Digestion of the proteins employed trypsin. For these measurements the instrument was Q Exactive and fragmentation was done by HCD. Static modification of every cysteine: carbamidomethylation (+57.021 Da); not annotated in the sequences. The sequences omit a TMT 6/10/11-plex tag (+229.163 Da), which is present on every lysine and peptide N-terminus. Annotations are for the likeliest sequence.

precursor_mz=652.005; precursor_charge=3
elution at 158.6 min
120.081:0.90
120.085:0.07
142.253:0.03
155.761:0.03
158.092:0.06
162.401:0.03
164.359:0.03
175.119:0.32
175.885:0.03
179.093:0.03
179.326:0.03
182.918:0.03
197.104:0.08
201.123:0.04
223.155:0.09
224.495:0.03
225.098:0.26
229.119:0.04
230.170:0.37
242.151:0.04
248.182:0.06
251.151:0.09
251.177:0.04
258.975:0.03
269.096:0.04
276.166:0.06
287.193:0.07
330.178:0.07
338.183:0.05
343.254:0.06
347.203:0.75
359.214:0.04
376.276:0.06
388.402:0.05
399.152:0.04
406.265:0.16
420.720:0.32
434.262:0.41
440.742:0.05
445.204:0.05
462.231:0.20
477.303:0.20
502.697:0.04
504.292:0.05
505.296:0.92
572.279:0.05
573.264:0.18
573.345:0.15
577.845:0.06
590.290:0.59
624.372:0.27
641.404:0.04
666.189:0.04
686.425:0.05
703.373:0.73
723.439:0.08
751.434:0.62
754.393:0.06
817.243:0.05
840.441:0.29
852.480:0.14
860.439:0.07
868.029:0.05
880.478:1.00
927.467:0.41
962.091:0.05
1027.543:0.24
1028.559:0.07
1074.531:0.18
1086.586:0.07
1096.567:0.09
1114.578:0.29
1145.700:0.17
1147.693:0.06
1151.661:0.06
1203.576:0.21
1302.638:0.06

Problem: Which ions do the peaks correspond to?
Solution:
ion	m/z
y1 +R	175.119
y2 +T	276.166
y3 +A	347.203
y4 +D	462.231
y5 +Q	590.290
y6 +L	703.373
y7 +H	840.441
y7^2	420.720
y8 +S	927.467
y9 +F	1074.531
y10 +E	1203.576
y11 +V	1302.638
b1 +G	287.193
b2 +F	434.262
b3 +A	505.296
b5 +FV	751.434
b6 +E	880.478
b7 +F	1027.543
b8 +S	1114.578
y1-17	158.092
y3-17	330.178
y4-17	445.204
y5-18	572.279
y5-17	573.264
b8-18	1096.567
a2	406.265
a3	477.303
a5	723.439
a6	852.480
a8	1086.586
internal SH-28	197.104
internal VE-28	201.123
internal HL-28	223.155
internal SH	225.098
internal VE	229.119
internal LQ	242.151
internal HL	251.151
internal SHL	338.183
F immonium	120.081
whole tag	230.170

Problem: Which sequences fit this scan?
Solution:
1. GFAFVEFSHLQDATR | 99%

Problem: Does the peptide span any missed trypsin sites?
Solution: None present.

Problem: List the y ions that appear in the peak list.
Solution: y1, y2, y3, y4, y5, y6, y7, y8, y9, y10 and y11.

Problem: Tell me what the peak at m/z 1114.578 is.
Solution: The signal at m/z 1114.578 is annotated b8: the first 8 residues (GFAFVEFS), charge 1+.

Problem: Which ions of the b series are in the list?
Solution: b1, b2, b3, b5, b6, b7 and b8.